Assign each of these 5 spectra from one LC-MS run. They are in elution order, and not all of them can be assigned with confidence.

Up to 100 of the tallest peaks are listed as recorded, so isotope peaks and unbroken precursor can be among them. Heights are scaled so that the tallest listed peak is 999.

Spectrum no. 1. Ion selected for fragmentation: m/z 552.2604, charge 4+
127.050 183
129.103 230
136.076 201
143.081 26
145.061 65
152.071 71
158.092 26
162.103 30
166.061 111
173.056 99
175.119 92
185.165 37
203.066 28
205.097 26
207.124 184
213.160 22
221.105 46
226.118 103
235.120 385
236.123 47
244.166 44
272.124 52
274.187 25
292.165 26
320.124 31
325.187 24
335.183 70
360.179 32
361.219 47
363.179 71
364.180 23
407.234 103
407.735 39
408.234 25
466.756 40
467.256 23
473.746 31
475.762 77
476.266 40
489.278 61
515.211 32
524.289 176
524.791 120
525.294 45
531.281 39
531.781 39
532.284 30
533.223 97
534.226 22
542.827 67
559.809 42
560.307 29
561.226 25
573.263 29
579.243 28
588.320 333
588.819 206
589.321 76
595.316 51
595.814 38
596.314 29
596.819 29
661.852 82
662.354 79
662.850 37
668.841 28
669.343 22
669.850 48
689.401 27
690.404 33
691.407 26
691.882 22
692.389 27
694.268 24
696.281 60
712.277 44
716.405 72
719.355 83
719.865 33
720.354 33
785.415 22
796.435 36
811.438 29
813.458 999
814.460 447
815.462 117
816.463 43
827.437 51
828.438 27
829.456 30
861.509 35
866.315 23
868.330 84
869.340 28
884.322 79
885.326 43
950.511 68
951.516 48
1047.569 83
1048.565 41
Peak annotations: no assignments
Call: no confident match
Neutral mass: 2205.012 Da

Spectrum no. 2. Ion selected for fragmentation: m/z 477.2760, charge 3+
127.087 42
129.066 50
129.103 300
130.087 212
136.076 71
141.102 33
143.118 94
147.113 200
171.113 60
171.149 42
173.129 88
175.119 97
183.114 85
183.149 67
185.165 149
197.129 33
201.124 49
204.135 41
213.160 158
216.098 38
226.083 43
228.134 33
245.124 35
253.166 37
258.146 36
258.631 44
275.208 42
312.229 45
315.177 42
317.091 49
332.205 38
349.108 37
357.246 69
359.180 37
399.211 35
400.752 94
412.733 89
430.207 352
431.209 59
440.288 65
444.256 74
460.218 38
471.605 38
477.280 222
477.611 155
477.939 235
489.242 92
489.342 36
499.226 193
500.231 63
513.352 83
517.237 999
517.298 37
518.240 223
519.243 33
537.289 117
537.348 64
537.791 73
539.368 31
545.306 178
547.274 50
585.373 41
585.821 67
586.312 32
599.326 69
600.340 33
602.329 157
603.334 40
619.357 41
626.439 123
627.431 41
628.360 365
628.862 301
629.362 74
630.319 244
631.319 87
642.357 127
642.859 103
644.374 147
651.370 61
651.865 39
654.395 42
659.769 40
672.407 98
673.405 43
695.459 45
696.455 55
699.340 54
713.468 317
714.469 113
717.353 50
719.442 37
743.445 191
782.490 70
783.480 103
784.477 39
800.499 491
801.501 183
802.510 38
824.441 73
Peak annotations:
| m/z | ion |
|---|---|
| 147.113 | y(1) +K |
| 357.246 | y(3) +PI |
| 513.352 | y(4) +R |
| 626.439 | y(5) +L |
| 713.468 | y(6) +S |
| 800.499 | y(7) +S |
| 400.752 | y(7)²⁺ |
| 315.177 | b(2) +[Carbamidomethyl]-RT |
| 430.207 | b(3) +D |
| 517.237 | b(4) +S |
| 630.319 | b(5) +L |
| 717.353 | b(6) +S |
| 359.180 | b(6)²⁺ |
| 537.289 | b(9)²⁺ +SLR |
| 585.821 | b(10)²⁺ +P |
| 642.357 | b(11)²⁺ +I |
| 129.103 | y(1)-H2O |
| 130.087 | y(1)-NH3 |
| 695.459 | y(6)-H2O |
| 782.490 | y(7)-H2O |
| 783.480 | y(7)-NH3 |
| 600.340 | y(11)-NH3²⁺ |
| 499.226 | b(4)-H2O |
| 699.340 | b(6)-H2O |
| 489.242 | a(4) |
| 602.329 | a(5) |
| 471.605 | parent-NH3³⁺ |
| 173.129 | internal SL-CO |
| 183.114 | internal SL-H2O |
| 201.124 | internal SL |
| 444.256 | internal SSLR |
| 431.209 | b(3) isotope |
| 500.231 | b(4)-H2O isotope |
| 518.240 | b(4) isotope |
| 519.243 | b(4) 2nd isotope |
| 537.791 | b(9)²⁺ isotope |
| 603.334 | a(5) isotope |
| 631.319 | b(5) isotope |
| 642.859 | b(11)²⁺ isotope |
| 714.469 | y(6) isotope |
| 784.477 | y(7)-NH3 isotope |
| 801.501 | y(7) isotope |
| 802.510 | y(7) 2nd isotope |
Call: [Carbamidomethyl]-RTDSLSSLRPIK, fair, 70%
Neutral mass: 1428.806 Da

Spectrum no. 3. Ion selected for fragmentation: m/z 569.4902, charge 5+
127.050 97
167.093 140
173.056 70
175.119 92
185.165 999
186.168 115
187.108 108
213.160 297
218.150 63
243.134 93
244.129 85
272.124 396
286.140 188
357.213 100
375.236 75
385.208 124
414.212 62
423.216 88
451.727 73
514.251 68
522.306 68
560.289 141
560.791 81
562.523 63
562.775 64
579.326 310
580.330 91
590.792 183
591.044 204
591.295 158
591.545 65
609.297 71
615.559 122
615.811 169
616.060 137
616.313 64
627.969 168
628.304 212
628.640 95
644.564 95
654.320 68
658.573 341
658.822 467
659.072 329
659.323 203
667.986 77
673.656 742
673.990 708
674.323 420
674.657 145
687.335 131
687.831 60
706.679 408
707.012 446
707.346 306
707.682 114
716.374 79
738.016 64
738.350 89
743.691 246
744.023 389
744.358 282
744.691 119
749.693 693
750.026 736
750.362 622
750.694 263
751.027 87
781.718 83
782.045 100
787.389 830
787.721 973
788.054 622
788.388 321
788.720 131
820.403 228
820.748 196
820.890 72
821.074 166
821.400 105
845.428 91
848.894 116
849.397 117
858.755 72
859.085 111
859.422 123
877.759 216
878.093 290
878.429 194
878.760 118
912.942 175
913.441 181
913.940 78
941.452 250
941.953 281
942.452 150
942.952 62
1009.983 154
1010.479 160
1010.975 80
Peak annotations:
| m/z | ion |
|---|---|
| 175.119 | y(1) +R |
| 375.236 | y(3) +IS |
| 522.306 | y(4) +F |
| 579.326 | y(5) +G |
| 845.428 | y(7) +EH |
| 423.216 | y(7)²⁺ |
| 687.335 | y(11)²⁺ |
| 848.894 | y(13)²⁺ +H[Carbamidomethyl]E |
| 912.942 | y(14)²⁺ +K |
| 941.452 | y(15)²⁺ +G |
| 627.969 | y(15)³⁺ |
| 1009.983 | y(16)²⁺ +H |
| 673.656 | y(16)³⁺ |
| 706.679 | y(17)³⁺ +V |
| 749.693 | y(18)³⁺ +E |
| 787.389 | y(19)³⁺ +I |
| 858.755 | y(21)³⁺ +DV |
| 877.759 | y(22)³⁺ +G |
| 213.160 | b(2) +VL |
| 385.208 | b(4) +GD |
| 414.212 | y(7)-H2O²⁺ |
| 185.165 | a(2) |
| 357.213 | a(4) |
| 173.056 | internal GD |
| 243.134 | internal IE |
| 272.124 | internal GDV |
| 286.140 | internal LGD |
| 186.168 | a(2) isotope |
| 580.330 | y(5) isotope |
| 628.304 | y(15)³⁺ isotope |
| 628.640 | y(15)³⁺ 2nd isotope |
| 673.990 | y(16)³⁺ isotope |
| 674.323 | y(16)³⁺ 2nd isotope |
| 674.657 | y(16)³⁺ 3rd isotope |
| 687.831 | y(11)²⁺ isotope |
| 707.012 | y(17)³⁺ isotope |
| 707.346 | y(17)³⁺ 2nd isotope |
| 707.682 | y(17)³⁺ 3rd isotope |
| 750.026 | y(18)³⁺ isotope |
| 750.362 | y(18)³⁺ 2nd isotope |
| 750.694 | y(18)³⁺ 3rd isotope |
| 787.721 | y(19)³⁺ isotope |
| 788.054 | y(19)³⁺ 2nd isotope |
| 788.388 | y(19)³⁺ 3rd isotope |
| 849.397 | y(13)²⁺ isotope |
| 859.085 | y(21)³⁺ isotope |
| 859.422 | y(21)³⁺ 2nd isotope |
| 878.093 | y(22)³⁺ isotope |
| 878.429 | y(22)³⁺ 2nd isotope |
| 878.760 | y(22)³⁺ 3rd isotope |
| 913.441 | y(14)²⁺ isotope |
| 913.940 | y(14)²⁺ 2nd isotope |
| 941.953 | y(15)²⁺ isotope |
| 942.452 | y(15)²⁺ 2nd isotope |
| 942.952 | y(15)²⁺ 3rd isotope |
| 1010.479 | y(16)²⁺ isotope |
| 1010.975 | y(16)²⁺ 2nd isotope |
Call: VLGDVIEVHGKH[Carbamidomethyl]EERQDEHGFISR, speculative, 35%; else VLGDVIEVHGKHE[Carbamidomethyl]ERQDEHGFISR, speculative, 10%; else VLGDVIEVHGKHEERQDEH[Carbamidomethyl]GFISR, speculative, 10%; else VLGDVIEVHGKHEE[Carbamidomethyl]RQDEHGFISR, speculative, 5%
Localization is not certain.
Neutral mass: 2842.415 Da

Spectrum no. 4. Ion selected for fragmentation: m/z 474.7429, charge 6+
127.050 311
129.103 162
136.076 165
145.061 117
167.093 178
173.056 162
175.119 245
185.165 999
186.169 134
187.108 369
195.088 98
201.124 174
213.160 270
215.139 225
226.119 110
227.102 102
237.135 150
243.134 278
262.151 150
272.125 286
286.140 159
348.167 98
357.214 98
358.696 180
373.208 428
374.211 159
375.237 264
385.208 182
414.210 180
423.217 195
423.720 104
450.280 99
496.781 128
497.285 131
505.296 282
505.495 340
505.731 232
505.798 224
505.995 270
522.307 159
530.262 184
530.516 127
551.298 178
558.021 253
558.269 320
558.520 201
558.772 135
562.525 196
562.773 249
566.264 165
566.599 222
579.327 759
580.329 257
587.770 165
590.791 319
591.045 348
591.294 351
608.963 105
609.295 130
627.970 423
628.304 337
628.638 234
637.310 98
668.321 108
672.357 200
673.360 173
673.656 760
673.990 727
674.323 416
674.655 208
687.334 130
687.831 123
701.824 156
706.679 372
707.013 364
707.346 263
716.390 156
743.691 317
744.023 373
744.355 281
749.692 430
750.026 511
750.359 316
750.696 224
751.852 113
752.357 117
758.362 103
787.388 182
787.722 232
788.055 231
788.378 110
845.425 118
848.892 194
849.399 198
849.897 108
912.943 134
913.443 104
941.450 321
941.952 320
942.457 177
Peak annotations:
| m/z | ion |
|---|---|
| 175.119 | y(1) +R |
| 262.151 | y(2) +S |
| 375.237 | y(3) +I |
| 522.307 | y(4) +F |
| 579.327 | y(5) +G |
| 716.390 | y(6) +H |
| 358.696 | y(6)²⁺ |
| 845.425 | y(7) +E |
| 423.217 | y(7)²⁺ |
| 687.334 | y(11)²⁺ |
| 751.852 | y(12)²⁺ +E |
| 848.892 | y(13)²⁺ +H[Carbamidomethyl] |
| 566.264 | y(13)³⁺ |
| 912.943 | y(14)²⁺ +K |
| 608.963 | y(14)³⁺ |
| 941.450 | y(15)²⁺ +G |
| 627.970 | y(15)³⁺ |
| 673.656 | y(16)³⁺ +H |
| 706.679 | y(17)³⁺ +V |
| 749.692 | y(18)³⁺ +E |
| 787.388 | y(19)³⁺ +I |
| 213.160 | b(2) +VL |
| 385.208 | b(4) +GD |
| 414.210 | y(7)-H2O²⁺ |
| 185.165 | a(2) |
| 357.214 | a(4) |
| 272.125 | internal GDV |
| 286.140 | internal LGD |
| 186.169 | a(2) isotope |
| 423.720 | y(7)²⁺ isotope |
| 566.599 | y(13)³⁺ isotope |
| 580.329 | y(5) isotope |
| 609.295 | y(14)³⁺ isotope |
| 628.304 | y(15)³⁺ isotope |
| 628.638 | y(15)³⁺ 2nd isotope |
| 673.990 | y(16)³⁺ isotope |
| 674.323 | y(16)³⁺ 2nd isotope |
| 674.655 | y(16)³⁺ 3rd isotope |
| 687.831 | y(11)²⁺ isotope |
| 707.013 | y(17)³⁺ isotope |
| 707.346 | y(17)³⁺ 2nd isotope |
| 750.026 | y(18)³⁺ isotope |
| 750.359 | y(18)³⁺ 2nd isotope |
| 750.696 | y(18)³⁺ 3rd isotope |
| 752.357 | y(12)²⁺ isotope |
| 787.722 | y(19)³⁺ isotope |
| 788.055 | y(19)³⁺ 2nd isotope |
| 849.399 | y(13)²⁺ isotope |
| 849.897 | y(13)²⁺ 2nd isotope |
| 913.443 | y(14)²⁺ isotope |
| 941.952 | y(15)²⁺ isotope |
| 942.457 | y(15)²⁺ 2nd isotope |
Call: VLGDVIEVHGKH[Carbamidomethyl]EERQDEHGFISR, tentative, 55%; else VLGDVIEVH[Carbamidomethyl]GKHEERQDEHGFISR, speculative, 10%; else VLGDVIEVHGK[Carbamidomethyl]HEERQDEHGFISR, speculative, 5%
Localization is not certain.
Neutral mass: 2842.414 Da

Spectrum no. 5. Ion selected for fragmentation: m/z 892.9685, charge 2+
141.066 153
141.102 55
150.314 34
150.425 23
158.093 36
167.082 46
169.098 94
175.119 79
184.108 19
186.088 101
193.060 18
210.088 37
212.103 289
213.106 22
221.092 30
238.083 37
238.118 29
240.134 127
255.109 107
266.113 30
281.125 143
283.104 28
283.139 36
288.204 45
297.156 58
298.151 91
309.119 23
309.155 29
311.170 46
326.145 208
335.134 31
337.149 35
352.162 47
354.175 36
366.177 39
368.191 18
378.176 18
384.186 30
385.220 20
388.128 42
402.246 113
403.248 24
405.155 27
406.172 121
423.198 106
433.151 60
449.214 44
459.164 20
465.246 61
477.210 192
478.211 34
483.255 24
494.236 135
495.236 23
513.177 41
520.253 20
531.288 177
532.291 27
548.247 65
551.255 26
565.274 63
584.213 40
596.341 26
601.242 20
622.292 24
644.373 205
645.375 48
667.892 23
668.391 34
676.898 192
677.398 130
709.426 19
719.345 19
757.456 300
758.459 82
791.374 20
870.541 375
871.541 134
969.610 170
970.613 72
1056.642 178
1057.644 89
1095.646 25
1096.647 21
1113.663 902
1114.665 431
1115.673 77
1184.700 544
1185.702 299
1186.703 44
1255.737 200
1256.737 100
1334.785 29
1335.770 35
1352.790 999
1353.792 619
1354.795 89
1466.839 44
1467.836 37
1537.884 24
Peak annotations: no assignments
Call: unidentified
Neutral mass: 1783.922 Da

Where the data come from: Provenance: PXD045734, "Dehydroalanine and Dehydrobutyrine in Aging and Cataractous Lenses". Organism(s): Homo sapiens. Conditions of this sample: material: lens fiber cells; extract: urea-insoluble fraction. enzyme=trypsin. MS/MS on Q Exactive, fragmentation by HCD.